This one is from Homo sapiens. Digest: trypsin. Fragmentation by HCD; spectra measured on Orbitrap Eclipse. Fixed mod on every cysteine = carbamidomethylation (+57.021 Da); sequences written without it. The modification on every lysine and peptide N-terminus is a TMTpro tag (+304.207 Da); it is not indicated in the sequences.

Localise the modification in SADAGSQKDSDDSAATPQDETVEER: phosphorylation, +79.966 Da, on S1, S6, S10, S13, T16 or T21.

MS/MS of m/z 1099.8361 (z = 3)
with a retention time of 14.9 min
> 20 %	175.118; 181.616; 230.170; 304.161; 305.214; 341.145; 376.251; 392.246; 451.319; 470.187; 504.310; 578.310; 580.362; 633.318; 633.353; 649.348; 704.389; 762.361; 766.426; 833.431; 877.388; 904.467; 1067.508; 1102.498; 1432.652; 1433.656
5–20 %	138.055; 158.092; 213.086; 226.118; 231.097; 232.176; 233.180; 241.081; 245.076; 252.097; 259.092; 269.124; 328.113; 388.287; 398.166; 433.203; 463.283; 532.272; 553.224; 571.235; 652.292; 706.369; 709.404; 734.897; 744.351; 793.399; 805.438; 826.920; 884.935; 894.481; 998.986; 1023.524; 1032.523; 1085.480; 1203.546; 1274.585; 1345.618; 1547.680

The residue carrying it is S10: SADAGSQKDS(ph)DDSAATPQDETVEER. S10, not S13, is consistent with y13+ at 1432.652 and y14+ at 1547.680. The evidence from b9++ at 734.897 and b6+ at 793.399 fits S10 and not S6. It is S10, and not T16, that fits y10+ at 1203.546, y11+ at 1274.585 and y13+ at 1432.652.

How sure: 0.98
Fragment assignments:
- 1102.498: y9+
- 762.361: y6+
- 304.161: y2+
- 578.310: b3+
- 175.118: y1+
- 1433.656: y13+ iso1
- 305.214: intact tag
- 1432.652: y13+
- 633.318: y5+
- 392.246: b1+
- 341.145: int PQD
- 470.187: int PQDE
- 877.388: y7+
- 649.348: b4+
- 1203.546: y10+
- 1274.585: y11+
- 1547.680: y14+
- 241.081: int EE-H2O
- 226.118: int PQ
- 744.351: y6-H2O+
- 433.203: y3+
- 734.897: b9++
- 706.369: b5+
- 259.092: int EE
- 532.272: y4+
- 1345.618: y12+
- 1085.480: y9-NH3+
- 245.076: int DE
- 213.086: int ET-H2O
- 793.399: b6+
- 826.920: b11-H3PO4++
- 158.092: y1-NH3+
- 463.283: b2+
- 231.097: int ET
- 998.986: b15-H3PO4++
- 571.235: int PQDET